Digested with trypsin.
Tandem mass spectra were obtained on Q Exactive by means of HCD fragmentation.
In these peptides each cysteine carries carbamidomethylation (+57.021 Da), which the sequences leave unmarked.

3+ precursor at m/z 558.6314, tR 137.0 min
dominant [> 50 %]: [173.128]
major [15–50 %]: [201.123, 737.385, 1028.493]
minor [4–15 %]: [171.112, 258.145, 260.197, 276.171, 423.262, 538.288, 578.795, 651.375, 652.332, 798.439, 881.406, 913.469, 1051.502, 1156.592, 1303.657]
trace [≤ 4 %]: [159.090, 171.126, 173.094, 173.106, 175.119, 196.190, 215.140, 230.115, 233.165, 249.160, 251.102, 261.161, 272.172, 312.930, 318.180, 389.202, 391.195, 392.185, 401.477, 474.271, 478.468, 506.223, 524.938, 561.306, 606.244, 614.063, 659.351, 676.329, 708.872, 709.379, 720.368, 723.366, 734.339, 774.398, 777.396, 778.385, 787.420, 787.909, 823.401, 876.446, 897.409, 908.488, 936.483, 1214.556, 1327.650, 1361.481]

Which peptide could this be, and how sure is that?
  SLGIFKDDFLDYLK (firm, 99%)

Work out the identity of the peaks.
y2 = 260.20, y3 = 423.26, y4 = 538.29, y5 = 651.38, y6 = 798.44, y7 = 913.47, y8 = 1028.49, y9 = 1156.59, y9++ = 578.80, y10 = 1303.66, y10++ = 652.33, y11++ = 708.87, y12++ = 737.39, b2 = 201.12, b3 = 258.15, b8 = 876.45, a2 = 173.13, internal LG = 171.11, internal IF-CO = 233.17, internal IF = 261.16, internal FK = 276.17, internal GIF = 318.18, internal FKD = 391.20, internal LDY = 392.19, internal FKDD = 506.22, y11++ 13C = 709.38